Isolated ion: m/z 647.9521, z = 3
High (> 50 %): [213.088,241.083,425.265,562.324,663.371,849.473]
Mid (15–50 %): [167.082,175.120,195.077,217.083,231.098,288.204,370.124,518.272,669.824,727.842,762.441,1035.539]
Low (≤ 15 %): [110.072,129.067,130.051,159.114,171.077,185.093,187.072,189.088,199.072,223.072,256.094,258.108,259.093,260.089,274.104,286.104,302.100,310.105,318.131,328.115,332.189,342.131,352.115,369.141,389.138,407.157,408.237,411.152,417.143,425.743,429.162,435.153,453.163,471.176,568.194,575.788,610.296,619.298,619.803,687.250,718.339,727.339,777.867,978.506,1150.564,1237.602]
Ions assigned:
110.07,imm. H
171.08,TS-18 internal
175.12,y1
187.07,GE internal
189.09,TS internal
199.07,TD-18 internal
217.08,TD internal
231.10,a2
241.08,b2-18
256.09,GES-18 internal
259.09,b2
260.09,SDG internal
274.10,GES internal
288.20,y2
302.10,DGE internal
318.13,TDT internal
332.19,y5^2
370.12,b3-18
408.24,y3-17
425.27,y3
471.18,b4-18
518.27,y9^2
562.32,y4
575.79,y10^2
610.30,y11-18^2
619.30,y11^2
619.80,y11^2 M+1
663.37,y5
669.82,y12^2
687.25,b6-18
718.34,y13-18^2
727.34,y13^2
727.84,y13^2 M+1
762.44,y6
777.87,y14^2
849.47,y7
1035.54,y9
1150.56,y10
1237.60,y11
Suggested sequence: EEQ(deam)TDTSDGESVTHHIR
Confidence: very likely
PTMs: deamidation on Q3 | Calculated mass: 1940.8348 Da | Precursor mass error: -0.2 ppm | Matched intensity: 74% | Protein match: Guanine nucleotide-binding protein-like 1 (GNL1, P36915) | Observed mass: 1940.834 Da | Order taken from the database: G9-E10

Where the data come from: In terms of species, the sample is from Homo sapiens. The protein sample was treated with trypsin for digestion. Ion dissociation was performed by HCD.